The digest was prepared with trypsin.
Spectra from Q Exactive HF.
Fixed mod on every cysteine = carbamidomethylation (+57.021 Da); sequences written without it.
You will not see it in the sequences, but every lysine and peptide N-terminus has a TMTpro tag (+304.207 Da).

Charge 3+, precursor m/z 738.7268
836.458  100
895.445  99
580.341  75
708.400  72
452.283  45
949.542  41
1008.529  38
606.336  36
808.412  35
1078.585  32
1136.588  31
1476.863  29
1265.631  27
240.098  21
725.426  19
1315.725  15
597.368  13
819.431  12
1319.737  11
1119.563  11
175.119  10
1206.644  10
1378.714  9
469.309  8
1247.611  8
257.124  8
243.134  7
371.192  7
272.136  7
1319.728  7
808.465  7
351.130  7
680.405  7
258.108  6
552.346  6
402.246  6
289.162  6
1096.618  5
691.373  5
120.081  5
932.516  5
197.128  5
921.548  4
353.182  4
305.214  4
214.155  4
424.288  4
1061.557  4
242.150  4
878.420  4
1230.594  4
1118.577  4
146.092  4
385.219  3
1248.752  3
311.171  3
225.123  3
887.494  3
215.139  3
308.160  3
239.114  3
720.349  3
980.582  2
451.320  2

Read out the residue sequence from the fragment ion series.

Neutral mass 2213.159 Da (precursor m/z 738.7268, 3+).

y ladder (C-terminus first), start = water + proton (19.018):
y1 175.119: +156.101 = R
y2 289.162: +114.043 = N
y3 402.246: +113.084 = L/I
y5 606.336: +204.090 = maybe F + G; order not shown
y7 808.412: +202.076 = maybe A + M, or D + S, or T + T; order not shown
y8 895.445: +87.033 = S
y9 1008.529: +113.084 = L/I
y10 1136.588: +128.059 = Q
y11 1265.631: +129.043 = E
y12 1378.714: +113.083 = L/I
Gap from the last y ion to MH+: 835.45 = an unresolved gap

b series | from N-terminus | start H+ (1.007):
b1 452.283: +451.276 = F with the terminal +304.21
b2 580.341: +128.058 = Q
b3 708.400: +128.059 = Q
b4 836.458: +128.058 = Q
b5 949.542: +113.084 = L/I
b6 1078.585: +129.043 = E
b7 1206.644: +128.059 = Q
b8 1319.728: +113.084 = L/I

Sequence with mass gaps: FQQQLEQLS[202.076 Da][204.090 Da]LNR. L is written for L/I.

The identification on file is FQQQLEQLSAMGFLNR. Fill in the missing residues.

202.076: AM, 202.078 by calculation
204.090: GF, 204.090 by calculation
The peptide's calculated mass is 2213.159 Da.

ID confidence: confident, 99%
Interpreted peaks: 175.119 is y1, 289.162 is y2, 402.246 is y3, 606.336 is y5, 808.412 is y7, 895.445 is y8, 1008.529 is y9, 1136.588 is y10, 1265.631 is y11, 1378.714 is y12, 452.283 is b1, 580.341 is b2, 708.400 is b3, 836.458 is b4, 949.542 is b5, 1078.585 is b6, 1206.644 is b7, 1319.728 is b8, 272.136 is y2-NH3, 385.219 is y3-NH3, 720.349 is y6-NH3, 878.420 is y8-NH3, 1118.577 is y10-H2O, 1119.563 is y10-NH3, 1247.611 is y11-H2O, 691.373 is b3-NH3, 819.431 is b4-NH3, 932.516 is b5-NH3, 1061.557 is b6-NH3, 424.288 is a1, 552.346 is a2, 680.405 is a3, 808.465 is a4, 921.548 is a5, 214.155 is int QL-CO, 215.139 is int LE-CO, 225.123 is int LE-H2O, 240.098 is int EQ-H2O, 242.150 is int QL, 243.134 is int LE, 257.124 is int QQ, 258.108 is int EQ, 353.182 is int QLE-H2O, 371.192 is int QLE, 120.081 is Imm-F, 305.214 is whole tag